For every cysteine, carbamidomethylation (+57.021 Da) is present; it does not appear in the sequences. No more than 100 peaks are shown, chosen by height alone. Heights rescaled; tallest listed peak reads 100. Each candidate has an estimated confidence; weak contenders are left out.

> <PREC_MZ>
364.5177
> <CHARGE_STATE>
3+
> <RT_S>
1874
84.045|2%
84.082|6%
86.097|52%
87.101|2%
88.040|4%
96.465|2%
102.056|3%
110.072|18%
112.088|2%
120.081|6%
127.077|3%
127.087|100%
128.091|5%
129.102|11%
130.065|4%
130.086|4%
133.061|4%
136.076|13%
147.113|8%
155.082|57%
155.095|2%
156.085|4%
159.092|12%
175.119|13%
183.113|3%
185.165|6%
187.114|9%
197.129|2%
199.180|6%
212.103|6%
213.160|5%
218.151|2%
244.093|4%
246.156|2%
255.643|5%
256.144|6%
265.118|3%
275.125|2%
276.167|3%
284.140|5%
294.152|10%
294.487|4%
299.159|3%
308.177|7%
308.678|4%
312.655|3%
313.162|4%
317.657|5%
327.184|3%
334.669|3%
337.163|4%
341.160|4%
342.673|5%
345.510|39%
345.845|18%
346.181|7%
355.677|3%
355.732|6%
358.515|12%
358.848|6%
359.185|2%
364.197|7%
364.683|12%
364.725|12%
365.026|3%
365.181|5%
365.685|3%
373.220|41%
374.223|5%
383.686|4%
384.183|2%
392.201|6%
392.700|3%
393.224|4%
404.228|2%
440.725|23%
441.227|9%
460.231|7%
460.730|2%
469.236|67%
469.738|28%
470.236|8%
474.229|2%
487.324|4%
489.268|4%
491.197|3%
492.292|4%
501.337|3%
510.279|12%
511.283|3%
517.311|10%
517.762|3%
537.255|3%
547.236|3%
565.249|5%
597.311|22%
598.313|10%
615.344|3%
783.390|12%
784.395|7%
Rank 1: GPGPWSHPTR
Probability: 0.99
Modified residues: none; Calculated monoisotopic mass: 1090.5308 Da; Backbone bonds with an ion: 9 of 9; Source protein: Fibronectin type-III domain-containing protein (WBGene00107389, A0A8R1UDF7); Position in protein: 1346-1355
Labelled peaks:
a2+: 127.09
y8++: 469.24
b2+: 155.08
y3+: 373.22
y9+++: 345.51
y8++ iso1: 469.74
y7++: 440.73
y5+: 597.31
y9+++ iso1: 345.85
immonium H: 110.07
y1+: 175.12
precursor-H2O+++: 358.52
y6+: 783.39
y4+: 510.28
immonium W: 159.09
y7+++: 294.15
y5+ iso1: 598.31
y7++ iso1: 441.23
y3++: 187.11
y8++ iso2: 470.24
y9+++ iso2: 346.18
y8-H2O++: 460.23
y6+ iso1: 784.40
b3+: 212.10
internal PW-CO: 256.14
precursor-H2O+++ iso1: 358.85
y6++: 392.20
internal PW: 284.14
y4++: 255.64
y3+ iso1: 374.22
a2+ iso1: 128.09
y6-NH3++: 383.69
internal GPW: 341.16
b2+ iso1: 156.09
y7+++ iso1: 294.49
y8+++: 313.16
y4+ iso1: 511.28
y5++: 299.16
y9++: 517.76
y2+: 276.17
y6++ iso1: 392.70
y6-NH3++ iso1: 384.18
y8-H2O++ iso1: 460.73
precursor-H2O+++ iso2: 359.19
immonium R-NH3: 112.09

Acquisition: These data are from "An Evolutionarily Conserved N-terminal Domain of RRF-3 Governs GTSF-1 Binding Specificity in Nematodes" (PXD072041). Species listed for the study: Caenorhabditis briggsae and Pristionchus pacificus. Recorded for this sample: material: whole animals (gravid adults); genotype: wild type; treatment: IgG control (rabbit IgG); time: adult; extract: immunoprecipitation. For digestion, trypsin was used. MS instrument: Q Exactive Plus | fragmentation: HCD.